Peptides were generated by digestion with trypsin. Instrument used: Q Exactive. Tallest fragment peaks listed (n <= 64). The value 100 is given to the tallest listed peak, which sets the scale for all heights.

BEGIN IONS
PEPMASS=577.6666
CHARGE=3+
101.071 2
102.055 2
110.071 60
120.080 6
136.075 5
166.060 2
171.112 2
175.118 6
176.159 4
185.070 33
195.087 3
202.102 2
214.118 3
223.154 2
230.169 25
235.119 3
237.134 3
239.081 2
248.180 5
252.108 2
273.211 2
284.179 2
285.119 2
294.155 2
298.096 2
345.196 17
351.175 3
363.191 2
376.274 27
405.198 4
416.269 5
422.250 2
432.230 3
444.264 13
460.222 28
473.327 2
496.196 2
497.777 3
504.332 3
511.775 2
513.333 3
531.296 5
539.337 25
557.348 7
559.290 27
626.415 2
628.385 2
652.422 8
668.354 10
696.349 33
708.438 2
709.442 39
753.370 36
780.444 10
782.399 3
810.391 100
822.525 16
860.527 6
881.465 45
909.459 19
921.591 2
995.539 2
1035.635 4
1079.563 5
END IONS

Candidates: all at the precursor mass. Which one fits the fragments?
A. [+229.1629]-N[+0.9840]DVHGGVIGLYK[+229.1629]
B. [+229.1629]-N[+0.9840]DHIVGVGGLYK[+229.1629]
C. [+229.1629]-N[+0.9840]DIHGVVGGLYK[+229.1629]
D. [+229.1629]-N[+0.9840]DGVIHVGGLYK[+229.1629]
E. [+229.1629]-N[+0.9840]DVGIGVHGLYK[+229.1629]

Best fit: A

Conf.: almost certain
Peaks accounted for: 110.071 is immonium H; 136.075 is immonium Y; 171.112 is internal-IG; 195.087 is internal-HG; 214.118 is internal-GGV; 230.169 is cleaved tag; 237.134 is internal-VH; 252.108 is internal-HGG; 294.155 is internal-VHG; 345.196 is b(1); 351.175 is internal-VHGG; 376.274 is y(1); 432.230 is a(2); 460.222 is b(2); 511.775 is b(8) 2+; 531.296 is a(3); 539.337 is y(2); 559.290 is b(3); 652.422 is y(3); 668.354 is a(4); 696.349 is b(4); 709.442 is y(4); 753.370 is b(5); 782.399 is a(6); 810.391 is b(6); 822.525 is y(5); 881.465 is a(7); 909.459 is b(7); 921.591 is y(6); 1035.635 is y(8); 1079.563 is b(9)